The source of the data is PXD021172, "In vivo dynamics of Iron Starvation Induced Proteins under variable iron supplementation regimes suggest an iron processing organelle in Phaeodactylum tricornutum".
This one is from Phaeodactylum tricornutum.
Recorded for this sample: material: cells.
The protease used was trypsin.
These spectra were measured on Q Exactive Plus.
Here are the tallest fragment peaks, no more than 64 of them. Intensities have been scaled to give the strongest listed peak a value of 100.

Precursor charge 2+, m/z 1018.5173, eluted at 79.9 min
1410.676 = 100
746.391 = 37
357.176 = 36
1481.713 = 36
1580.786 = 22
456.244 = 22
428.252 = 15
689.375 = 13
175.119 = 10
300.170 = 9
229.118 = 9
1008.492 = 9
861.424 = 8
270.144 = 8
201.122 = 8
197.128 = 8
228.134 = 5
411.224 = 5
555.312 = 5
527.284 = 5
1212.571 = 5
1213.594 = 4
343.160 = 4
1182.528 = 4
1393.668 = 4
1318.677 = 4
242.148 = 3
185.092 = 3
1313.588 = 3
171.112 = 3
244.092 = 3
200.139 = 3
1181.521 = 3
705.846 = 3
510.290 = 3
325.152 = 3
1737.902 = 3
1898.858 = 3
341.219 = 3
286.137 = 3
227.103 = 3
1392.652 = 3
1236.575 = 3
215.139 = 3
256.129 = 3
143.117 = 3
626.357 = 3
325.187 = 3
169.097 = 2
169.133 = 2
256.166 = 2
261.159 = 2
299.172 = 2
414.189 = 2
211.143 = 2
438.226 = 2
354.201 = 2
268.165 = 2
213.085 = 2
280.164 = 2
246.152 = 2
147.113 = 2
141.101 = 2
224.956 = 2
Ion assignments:
175.12 → y_1 +R
246.15 → y_2 +A
689.38 → y_7
861.42 → y_8 +D[+57.0215]
1008.49 → y_9 +F
1212.57 → y_11 +GF
1410.68 → y_13 +PT
705.85 → y_13²⁺
1481.71 → y_14 +A
1580.79 → y_15 +V
229.12 → b_2 +DL
357.18 → b_4 +AG
456.24 → b_5 +V
555.31 → b_6 +V
626.36 → b_7 +A
300.17 → y_3-NH3
1392.65 → y_13-H2O
1393.67 → y_13-NH3
201.12 → a_2
428.25 → a_5
141.10 → int. AP-CO
143.12 → int. VA-CO
169.10 → int. AP
171.11 → int. VA
228.13 → int. AGV
242.15 → int. LAG
256.13 → int. PTG
256.17 → int. GVV
268.17 → int. VAP
270.14 → int. APT
341.22 → int. LAGV
Putative peptide: DLAGVVAPTGFFD[+57.0215]PAGFAAR, toss-up
Neutral mass: 2035.020 Da